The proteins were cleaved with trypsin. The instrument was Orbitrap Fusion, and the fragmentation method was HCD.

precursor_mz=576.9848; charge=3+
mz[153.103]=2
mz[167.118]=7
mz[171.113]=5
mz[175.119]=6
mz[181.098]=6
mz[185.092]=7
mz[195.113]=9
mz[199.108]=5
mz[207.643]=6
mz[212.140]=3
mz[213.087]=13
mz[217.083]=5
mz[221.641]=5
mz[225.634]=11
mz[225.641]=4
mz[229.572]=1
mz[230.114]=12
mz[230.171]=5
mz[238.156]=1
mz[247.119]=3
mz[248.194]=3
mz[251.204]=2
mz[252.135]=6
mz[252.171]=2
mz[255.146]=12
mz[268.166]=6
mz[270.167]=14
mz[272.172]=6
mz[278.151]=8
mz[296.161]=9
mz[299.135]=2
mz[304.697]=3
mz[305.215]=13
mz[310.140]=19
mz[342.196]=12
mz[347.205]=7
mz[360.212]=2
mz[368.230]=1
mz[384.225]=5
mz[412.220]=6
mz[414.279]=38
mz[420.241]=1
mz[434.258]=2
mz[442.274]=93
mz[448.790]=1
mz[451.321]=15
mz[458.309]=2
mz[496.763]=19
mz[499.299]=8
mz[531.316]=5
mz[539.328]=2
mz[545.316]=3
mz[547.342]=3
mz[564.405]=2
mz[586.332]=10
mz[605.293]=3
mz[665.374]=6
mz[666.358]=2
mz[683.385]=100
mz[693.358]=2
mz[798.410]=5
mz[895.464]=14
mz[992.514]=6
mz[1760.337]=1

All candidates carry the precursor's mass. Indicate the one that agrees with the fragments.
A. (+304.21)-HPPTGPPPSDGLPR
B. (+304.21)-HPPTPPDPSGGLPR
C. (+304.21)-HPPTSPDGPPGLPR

Candidate B: (+304.21)-HPPTPPDPSGGLPR. Totals of matched b and y ions: 8 for A, 14 for B and 9 for C.

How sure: firm
What each peak is:
y7	683.385
b1	442.274
a1	414.279
y10++	496.763
int. PPD	310.140
b2++	270.167
y9	895.464
intact tag	305.215
int. PD	213.087
y7++	342.196
y2-NH3	255.146
y6	586.332
int. PPT	296.161
int. PP	195.113
int. PPT-H2O	278.151
y5	499.299
int. PP-CO	167.118
int. PS	185.092
y1	175.119
int. PT-H2O	181.098
int. PSGGL	412.220
y2	272.172
y10	992.514
y7-H2O	665.374
int. GLP	268.166
y8	798.410
b1++	221.641
int. GL	171.113
int. PT	199.108
int. PPTPPD	605.293
b2	539.328
b4-H2O++	360.212
int. PSGG	299.135
y7-NH3	666.358
y3-NH3	368.230